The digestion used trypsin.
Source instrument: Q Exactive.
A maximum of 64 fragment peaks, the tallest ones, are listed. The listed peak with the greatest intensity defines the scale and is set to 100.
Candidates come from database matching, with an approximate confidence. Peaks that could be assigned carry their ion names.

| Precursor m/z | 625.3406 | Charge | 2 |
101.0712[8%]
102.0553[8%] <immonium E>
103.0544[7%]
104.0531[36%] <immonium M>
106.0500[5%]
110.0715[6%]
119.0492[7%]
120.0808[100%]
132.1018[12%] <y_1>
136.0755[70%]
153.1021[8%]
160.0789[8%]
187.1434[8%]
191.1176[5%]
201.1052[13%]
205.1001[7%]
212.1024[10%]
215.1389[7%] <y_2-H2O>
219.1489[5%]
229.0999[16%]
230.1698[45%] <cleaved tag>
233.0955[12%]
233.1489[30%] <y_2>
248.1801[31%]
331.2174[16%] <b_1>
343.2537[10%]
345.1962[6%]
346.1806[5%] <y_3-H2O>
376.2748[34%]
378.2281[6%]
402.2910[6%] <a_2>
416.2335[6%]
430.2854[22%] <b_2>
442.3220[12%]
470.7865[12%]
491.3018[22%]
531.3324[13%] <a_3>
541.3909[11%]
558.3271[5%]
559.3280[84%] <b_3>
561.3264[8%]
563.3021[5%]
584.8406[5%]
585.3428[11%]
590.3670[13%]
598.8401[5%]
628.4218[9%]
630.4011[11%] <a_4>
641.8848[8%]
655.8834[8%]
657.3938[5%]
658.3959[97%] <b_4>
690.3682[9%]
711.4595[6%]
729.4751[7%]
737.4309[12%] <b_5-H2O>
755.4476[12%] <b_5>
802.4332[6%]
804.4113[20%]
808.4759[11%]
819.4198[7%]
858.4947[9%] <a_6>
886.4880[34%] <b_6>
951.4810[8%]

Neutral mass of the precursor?
1248.667 Da, i.e. (m/z − 1.00728) × 2.

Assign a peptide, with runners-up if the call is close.
[+229.1629]-TVEVPMMTL (secure)

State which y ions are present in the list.
y1 and y2.